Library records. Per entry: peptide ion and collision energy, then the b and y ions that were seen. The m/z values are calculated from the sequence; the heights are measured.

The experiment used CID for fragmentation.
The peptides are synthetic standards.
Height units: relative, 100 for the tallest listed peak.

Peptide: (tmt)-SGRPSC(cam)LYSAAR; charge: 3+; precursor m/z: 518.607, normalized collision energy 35
175.119 (I=17) y1
246.156 (I=6) y2
265.666 (I=11) b3 2+
317.202 (I=6) b1
357.708 (I=6) b5 2+
374.224 (I=6) b2
404.225 (I=28) y4
437.724 (I=11) b6 2+
464.221 (I=6) y8 2+
494.266 (I=22) b7 2+
567.289 (I=33) y5
575.797 (I=17) b8 2+
590.798 (I=6) y10 2+
619.309 (I=56) y11 2+
654.832 (I=100) b10 2+
680.373 (I=17) y6
690.351 (I=83) b11 2+
714.410 (I=6) b5
840.403 (I=11) y7
1024.488 (I=11) y9

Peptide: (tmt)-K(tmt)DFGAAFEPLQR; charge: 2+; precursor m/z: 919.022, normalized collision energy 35
303.178 (I=2) y2
416.262 (I=2) y3
494.764 (I=1) y9 2+
513.314 (I=64) y4
524.813 (I=1) b6 2+
587.428 (I=19) b1
598.347 (I=8) b7 2+
642.357 (I=4) y5
662.869 (I=19) b8 2+
702.455 (I=100) b2
711.395 (I=15) b9 2+
767.937 (I=11) b10 2+
789.425 (I=7) y6
831.966 (I=15) b11 2+
849.523 (I=10) b3
860.462 (I=14) y7
906.545 (I=5) b4
931.500 (I=4) y8
977.582 (I=18) b5
988.521 (I=10) y9
1048.619 (I=14) b6
1135.589 (I=90) y10
1195.688 (I=15) b7
1250.616 (I=24) y11
1324.730 (I=83) b8
1421.783 (I=1) b9
1534.867 (I=5) b10
1662.926 (I=18) b11

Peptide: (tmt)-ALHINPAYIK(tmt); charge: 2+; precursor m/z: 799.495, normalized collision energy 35
301.207 (I=19) b1
376.276 (I=41) y1
389.742 (I=5) b5 2+
414.291 (I=33) b2
438.269 (I=2) b6 2+
473.787 (I=8) b7 2+
489.360 (I=28) y2
524.324 (I=3) y7 2+
551.350 (I=72) b3
555.319 (I=4) b8 2+
592.853 (I=7) y8 2+
611.861 (I=2) b9 2+
649.395 (I=7) y9 2+
652.423 (I=25) y3
664.434 (I=51) b4
723.460 (I=12) y4
778.477 (I=82) b5
820.513 (I=100) y5
875.530 (I=5) b6
934.556 (I=90) y6
946.567 (I=11) b7
1047.640 (I=45) y7
1109.630 (I=19) b8
1184.699 (I=36) y8
1222.715 (I=23) b9
1297.783 (I=12) y9